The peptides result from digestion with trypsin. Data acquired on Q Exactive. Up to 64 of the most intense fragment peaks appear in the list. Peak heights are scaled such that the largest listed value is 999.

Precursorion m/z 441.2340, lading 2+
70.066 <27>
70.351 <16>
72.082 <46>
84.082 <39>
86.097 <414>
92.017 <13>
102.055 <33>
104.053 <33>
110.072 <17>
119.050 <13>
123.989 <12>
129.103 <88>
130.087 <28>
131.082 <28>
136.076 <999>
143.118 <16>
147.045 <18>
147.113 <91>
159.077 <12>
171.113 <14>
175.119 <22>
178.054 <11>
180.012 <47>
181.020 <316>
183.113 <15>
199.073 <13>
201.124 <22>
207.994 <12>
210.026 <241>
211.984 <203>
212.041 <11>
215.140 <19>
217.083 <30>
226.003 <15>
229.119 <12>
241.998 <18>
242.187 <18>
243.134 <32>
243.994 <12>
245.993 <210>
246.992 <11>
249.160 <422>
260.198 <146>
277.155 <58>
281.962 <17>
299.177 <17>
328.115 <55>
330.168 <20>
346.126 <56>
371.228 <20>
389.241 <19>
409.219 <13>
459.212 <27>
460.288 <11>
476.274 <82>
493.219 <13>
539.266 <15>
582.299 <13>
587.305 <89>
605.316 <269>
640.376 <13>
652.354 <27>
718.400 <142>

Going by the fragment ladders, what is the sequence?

Converting the precursor at m/z 441.2340 (2+) to neutral mass gives 880.453 Da.

We read the y series from the C-terminus, starting from water plus a proton (19.018):
y1 147.113: +128.095 = K
y2 260.198: +113.085 = L/I
y3 389.241: +129.043 = E
y4 476.274: +87.033 = S
y5 605.316: +129.042 = E
y6 718.400: +113.084 = L/I
Last y ion to whole peptide (MH+): 163.06 = Y

The assignment is YLESELK, and calculation gives its mass as 880.454 Da. Note that the steps do not separate L from I.

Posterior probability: 99%
Labelled peaks:
147.113,y1+
260.198,y2+
389.241,y3+
476.274,y4+
605.316,y5+
718.400,y6+
277.155,b2+
129.103,y1-H2O+
130.087,y1-NH3+
242.187,y2-H2O+
371.228,y3-H2O+
587.305,y5-H2O+
249.160,a2+
199.073,internal-ES-H2O
215.140,internal-LE-CO
217.083,internal-ES
243.134,internal-LE
328.115,internal-ESE-H2O
330.168,internal-LES
346.126,internal-ESE
459.212,internal-LESE
84.082,imm. K-NH3
86.097,imm. L/I
102.055,imm. E
136.076,imm. Y